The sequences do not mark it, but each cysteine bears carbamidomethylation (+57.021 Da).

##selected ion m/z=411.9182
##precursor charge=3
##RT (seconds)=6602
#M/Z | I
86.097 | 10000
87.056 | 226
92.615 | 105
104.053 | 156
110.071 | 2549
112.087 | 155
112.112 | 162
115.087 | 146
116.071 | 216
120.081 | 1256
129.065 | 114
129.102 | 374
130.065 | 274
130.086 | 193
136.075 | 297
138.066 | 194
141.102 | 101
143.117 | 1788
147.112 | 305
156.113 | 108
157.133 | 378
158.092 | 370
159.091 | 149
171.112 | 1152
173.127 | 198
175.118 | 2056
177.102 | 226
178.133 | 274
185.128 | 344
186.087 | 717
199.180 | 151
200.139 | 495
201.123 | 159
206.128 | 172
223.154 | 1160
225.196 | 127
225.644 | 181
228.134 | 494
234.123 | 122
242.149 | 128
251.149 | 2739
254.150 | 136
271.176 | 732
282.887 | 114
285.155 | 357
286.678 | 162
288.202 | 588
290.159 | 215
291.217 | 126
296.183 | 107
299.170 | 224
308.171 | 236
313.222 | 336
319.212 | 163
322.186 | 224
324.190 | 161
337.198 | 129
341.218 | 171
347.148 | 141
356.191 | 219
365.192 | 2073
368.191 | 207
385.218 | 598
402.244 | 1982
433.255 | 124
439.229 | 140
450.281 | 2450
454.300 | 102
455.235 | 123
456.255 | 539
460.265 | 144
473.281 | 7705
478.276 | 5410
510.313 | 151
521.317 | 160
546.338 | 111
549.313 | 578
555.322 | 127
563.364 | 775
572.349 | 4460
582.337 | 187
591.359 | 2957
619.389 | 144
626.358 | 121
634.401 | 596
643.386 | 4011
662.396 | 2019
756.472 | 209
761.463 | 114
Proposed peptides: {"HLGGILAVANIR": "almost certain, 99%"}
Modifications: none; Monoisotopic mass: 1232.7353 Da; Error: -2.1 ppm; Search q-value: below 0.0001
Peak assignments:
86.097 → L/I immonium
473.281 → y4
478.276 → b5
572.349 → y5
643.386 → y6
591.359 → b6
251.149 → b2
110.071 → H immonium
450.281 → a5
365.192 → b4
175.118 → y1
662.396 → b7
402.244 → y3
143.117 → int(LG-CO)
223.154 → a2
171.112 → int(LG)
563.364 → a6
271.176 → y2-NH3
186.087 → int(AN)
385.218 → y3-NH3
634.401 → a7
288.202 → y2
456.255 → y4-NH3
200.139 → int(NI-CO)
228.134 → int(NI)
157.133 → int(LA-CO)
158.092 → y1-NH3
285.155 → int(VAN)
185.128 → int(LA)
308.171 → b3
87.056 → N immonium
299.170 → int(ANI)
356.191 → int(AVAN)
290.159 → b3-H2O
756.472 → y7
341.218 → int(LGGI)
286.678 → y5++
521.317 → b11-H2O++
112.087 → R-NH3 immonium
460.265 → b5-H2O
337.198 → a4
242.149 → int(AVA)
555.322 → y5-NH3
626.358 → y6-NH3
761.463 → b8
296.183 → b6++

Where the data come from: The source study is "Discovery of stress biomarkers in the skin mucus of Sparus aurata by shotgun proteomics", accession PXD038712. Species: Sparus aurata. The sample: material: skin mucus; treatment: hypoxia. Enzyme: trypsin. The instrument in this experiment was Q Exactive.